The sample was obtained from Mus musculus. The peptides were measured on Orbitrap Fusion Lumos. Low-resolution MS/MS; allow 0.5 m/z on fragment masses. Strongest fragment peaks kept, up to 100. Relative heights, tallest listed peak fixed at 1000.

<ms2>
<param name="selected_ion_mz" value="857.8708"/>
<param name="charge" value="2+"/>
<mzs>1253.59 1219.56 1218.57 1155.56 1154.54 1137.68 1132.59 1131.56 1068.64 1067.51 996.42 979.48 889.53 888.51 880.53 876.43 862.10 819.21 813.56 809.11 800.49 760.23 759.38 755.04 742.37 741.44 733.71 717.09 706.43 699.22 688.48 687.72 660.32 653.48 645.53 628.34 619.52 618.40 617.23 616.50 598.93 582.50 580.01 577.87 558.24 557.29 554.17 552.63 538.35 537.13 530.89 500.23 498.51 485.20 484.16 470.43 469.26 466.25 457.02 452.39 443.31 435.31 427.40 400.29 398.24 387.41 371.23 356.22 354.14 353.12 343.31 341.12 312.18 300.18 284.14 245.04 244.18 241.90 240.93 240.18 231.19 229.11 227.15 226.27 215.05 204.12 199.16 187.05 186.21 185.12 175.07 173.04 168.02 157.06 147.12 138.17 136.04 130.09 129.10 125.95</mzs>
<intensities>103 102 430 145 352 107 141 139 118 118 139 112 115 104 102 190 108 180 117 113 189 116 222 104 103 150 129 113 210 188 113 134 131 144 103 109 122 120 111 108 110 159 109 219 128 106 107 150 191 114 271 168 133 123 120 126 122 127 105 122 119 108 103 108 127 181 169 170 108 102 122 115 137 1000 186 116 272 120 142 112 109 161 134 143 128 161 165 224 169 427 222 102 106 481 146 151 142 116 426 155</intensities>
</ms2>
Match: ALDVSAS(+79.97)DEEM(+15.99)ARPK
Match confidence: high
Competing matches: none
PTMs: phosphorylation on S7 and oxidation on M11
Elemental formula: C66H112N19O30PS
Theoretical neutral mass: 1713.7281 Da
Precursor error: -0.6 ppm
Matched intensity: 27%
Cleavages seen: 8 of 14
Source protein: Acylamino-acid-releasing enzyme (Apeh, Q8R146)
Protein positions: 181-195
Precursor neutral mass: 1713.727 Da
Fragment assignments: y(1) +K 147.12; y(2) +P 244.18; y(3) +R 400.29; y(5) +M(+15.99)A 618.40; y(7) +EE 876.43; b(2) +AL 185.12; b(3) +D 300.18; b(6) +VSA 557.29; y(1)-H2O 129.10; y(10)-H3PO4 1131.56; y(11)-H3PO4 1218.57; b(8)-H3PO4 741.44; a(2) 157.06; a(4) 371.23; p-H3PO4 2+ 809.11; y(11)-H3PO4 isotope 1219.56